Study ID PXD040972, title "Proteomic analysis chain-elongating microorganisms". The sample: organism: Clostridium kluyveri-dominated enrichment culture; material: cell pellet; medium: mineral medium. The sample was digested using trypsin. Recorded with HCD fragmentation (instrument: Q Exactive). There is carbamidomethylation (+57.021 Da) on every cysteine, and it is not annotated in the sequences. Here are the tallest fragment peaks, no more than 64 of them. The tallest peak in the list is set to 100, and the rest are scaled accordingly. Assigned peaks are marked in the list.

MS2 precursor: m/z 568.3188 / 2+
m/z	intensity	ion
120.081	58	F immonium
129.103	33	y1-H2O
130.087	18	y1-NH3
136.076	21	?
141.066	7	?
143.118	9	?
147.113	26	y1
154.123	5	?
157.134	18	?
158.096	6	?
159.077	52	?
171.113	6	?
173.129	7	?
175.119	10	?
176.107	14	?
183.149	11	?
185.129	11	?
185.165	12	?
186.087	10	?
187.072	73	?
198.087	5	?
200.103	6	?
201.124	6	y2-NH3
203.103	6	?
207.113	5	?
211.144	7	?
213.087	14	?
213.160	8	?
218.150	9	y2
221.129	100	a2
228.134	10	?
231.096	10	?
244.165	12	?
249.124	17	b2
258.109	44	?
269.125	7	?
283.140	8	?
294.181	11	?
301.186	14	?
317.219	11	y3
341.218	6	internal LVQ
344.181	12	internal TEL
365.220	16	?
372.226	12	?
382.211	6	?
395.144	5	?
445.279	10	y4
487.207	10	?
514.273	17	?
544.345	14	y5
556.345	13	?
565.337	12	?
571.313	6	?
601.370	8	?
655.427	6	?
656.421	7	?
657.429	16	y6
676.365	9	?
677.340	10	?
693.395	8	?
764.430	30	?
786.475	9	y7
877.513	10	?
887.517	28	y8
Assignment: TFTELVQVAK (0.90)
Modifications: none | Intensity explained: 37% | Backbone bonds with an ion: 8 of 9 | Order not fixed by the main ion series: T1-F2
Likely also present: QPGQFAANETVAIAGPK (3+), giving y2 244.165, b3 283.140, y3 301.186, y4 372.226, y6 556.345